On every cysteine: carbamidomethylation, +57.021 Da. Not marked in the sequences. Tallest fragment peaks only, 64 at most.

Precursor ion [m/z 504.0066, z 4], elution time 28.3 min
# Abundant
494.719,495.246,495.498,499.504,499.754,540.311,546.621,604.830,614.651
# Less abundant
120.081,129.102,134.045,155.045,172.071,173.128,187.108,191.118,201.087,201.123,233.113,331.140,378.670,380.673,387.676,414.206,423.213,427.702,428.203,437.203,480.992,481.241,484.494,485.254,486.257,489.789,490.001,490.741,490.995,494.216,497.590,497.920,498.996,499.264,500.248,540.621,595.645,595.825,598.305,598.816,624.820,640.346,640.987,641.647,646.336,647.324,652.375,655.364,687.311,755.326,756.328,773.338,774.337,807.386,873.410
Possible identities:
1) GNGFDRSAETSSLAFKPTK, probability 90%
Chemical formula: C87H137N25O30 | Theoretical neutral mass: 2011.9963 Da | Precursor error: +0.5 ppm | Bonds covered: 7 of 18 | Observed mass: 2011.997 Da | Order not fixed by the main ion series: G1-N2, D5-S7, S11-K19
Annotation: Imm-F at 120.081, y1-H2O at 129.102, b2-NH3 at 155.045, b2 at 172.071, y9 2+ at 489.789, p-H2O 4+ at 499.504, p-NH3 4+ at 499.754, y10 2+ at 540.311, y15 3+ at 546.621, y16 3+ at 595.645, y11-H2O 2+ at 595.825, y11 2+ at 604.830, y17 3+ at 614.651, y12 2+ at 640.346

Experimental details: Sample details: run type: standard. Ions fragmented via HCD. Sample: chemically synthesised peptides.